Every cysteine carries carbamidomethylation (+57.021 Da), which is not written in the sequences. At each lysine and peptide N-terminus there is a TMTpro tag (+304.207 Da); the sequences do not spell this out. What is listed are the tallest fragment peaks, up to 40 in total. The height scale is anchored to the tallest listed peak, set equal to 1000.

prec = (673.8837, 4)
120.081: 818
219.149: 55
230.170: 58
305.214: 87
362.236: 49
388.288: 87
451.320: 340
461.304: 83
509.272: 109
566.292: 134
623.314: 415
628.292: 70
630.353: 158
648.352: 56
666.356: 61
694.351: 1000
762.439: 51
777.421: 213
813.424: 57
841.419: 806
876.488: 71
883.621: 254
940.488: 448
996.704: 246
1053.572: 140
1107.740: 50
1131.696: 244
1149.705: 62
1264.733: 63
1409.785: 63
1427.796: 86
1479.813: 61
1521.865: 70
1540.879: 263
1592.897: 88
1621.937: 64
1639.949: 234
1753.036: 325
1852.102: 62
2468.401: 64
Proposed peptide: GM(ox)GGAFVLVLYDEIKK with an aluminium ion in place of three protons (+23.958 Da); the site is not settled
Posterior probability: 0.45
Other contenders: GM(ox)GGAFVLVLYDELKK plus an aluminium ion in place of three protons (+23.958 Da), site not determined (confidence 0.45)
Interpreted peaks (best match):
120.081: 818 imm. F
219.149: 55 unknown
230.170: 58 unknown
305.214: 87 intact tag
362.236: 49 b1
388.288: 87 unknown
451.320: 340 y1
461.304: 83 unknown
509.272: 109 b2
566.292: 134 b3
623.314: 415 b4
628.292: 70 unknown
630.353: 158 b5-64
648.352: 56 unknown
666.356: 61 a5
694.351: 1000 b5
762.439: 51 unknown
777.421: 213 b6-64
813.424: 57 a6
841.419: 806 b6
876.488: 71 b7-64
883.621: 254 y2
940.488: 448 b7
996.704: 246 y3
1053.572: 140 b8
1107.740: 50 unknown
1131.696: 244 y4-18
1149.705: 62 y4
1264.733: 63 y5
1409.785: 63 y6-18
1427.796: 86 y6
1479.813: 61 b12-64
1521.865: 70 unknown
1540.879: 263 y7
1592.897: 88 unknown
1621.937: 64 y8-18
1639.949: 234 y8
1753.036: 325 y9
1852.102: 62 y10
2468.401: 64 unknown

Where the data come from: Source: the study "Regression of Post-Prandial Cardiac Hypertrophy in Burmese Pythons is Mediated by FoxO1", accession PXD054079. The sample material stems from Python bivittatus. Sample conditions: material: heart ventricle tissue; mixed: pooled feeding timepoints (TMT multiplex). Digestion enzyme: trypsin. MS/MS acquired on Q Exactive HF-X. Fragments with a clear isotope pattern were recalculated as singly charged ions.